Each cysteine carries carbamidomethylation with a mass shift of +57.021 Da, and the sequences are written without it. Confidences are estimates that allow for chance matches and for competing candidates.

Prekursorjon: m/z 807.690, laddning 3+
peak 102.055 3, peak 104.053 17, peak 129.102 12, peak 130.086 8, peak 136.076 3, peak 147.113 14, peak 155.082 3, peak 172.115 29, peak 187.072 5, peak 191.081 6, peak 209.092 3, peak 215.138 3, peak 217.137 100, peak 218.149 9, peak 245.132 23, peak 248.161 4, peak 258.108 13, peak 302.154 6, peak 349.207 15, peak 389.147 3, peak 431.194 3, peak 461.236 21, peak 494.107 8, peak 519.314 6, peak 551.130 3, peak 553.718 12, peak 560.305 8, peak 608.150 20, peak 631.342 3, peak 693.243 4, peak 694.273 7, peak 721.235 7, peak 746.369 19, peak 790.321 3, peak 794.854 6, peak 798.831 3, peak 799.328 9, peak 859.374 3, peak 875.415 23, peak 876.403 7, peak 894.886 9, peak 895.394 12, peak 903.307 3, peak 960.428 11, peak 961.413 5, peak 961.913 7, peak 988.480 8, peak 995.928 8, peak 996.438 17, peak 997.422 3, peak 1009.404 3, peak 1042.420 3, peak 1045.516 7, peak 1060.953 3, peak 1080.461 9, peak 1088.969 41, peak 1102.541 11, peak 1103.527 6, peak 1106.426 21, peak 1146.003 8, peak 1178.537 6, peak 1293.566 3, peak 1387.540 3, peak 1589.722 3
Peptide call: MIGEAMAETGHDGETENEGITTK (confident)
Formula: C97H157N27O41S2
Calculated mass: 2420.0472 Da
Bond coverage: 13 of 22
Protein match: Telomere-associated protein RIF1 (RIF1, Q5UIP0)
Location: 2025-2047
Residues the ladder does not order: M1-I2, T9-H11, G13-E18, G19-I20
Peaks accounted for: y1 147.11 | y2 248.16 | y3 349.21 | y5 519.31 | y11 1178.54 | y12 1293.57 | y15++ 794.85 | y16++ 859.37 | y17++ 894.89 | y18++ 960.43 | y19++ 995.93 | y21++ 1088.97 | b2 245.13 | b3 302.15 | b4 431.19 | y1-H2O 129.10 | y1-NH3 130.09 | y6-NH3 631.34 | y10-H2O 1103.53 | y21-NH3++ 1080.46 | a2 217.14 | int. GE 187.07 | int. IT 215.14 | int. GEA 258.11 | int. GEAM 389.15 | immonium E 102.06 | immonium M 104.05 | y17++ isotope 895.39 | y19++ isotope 996.44

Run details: Taxonomy: Homo sapiens. Experimental condition: method: Q Exactive, LC-MS/MS. The spectra were recorded with HCD fragmentation.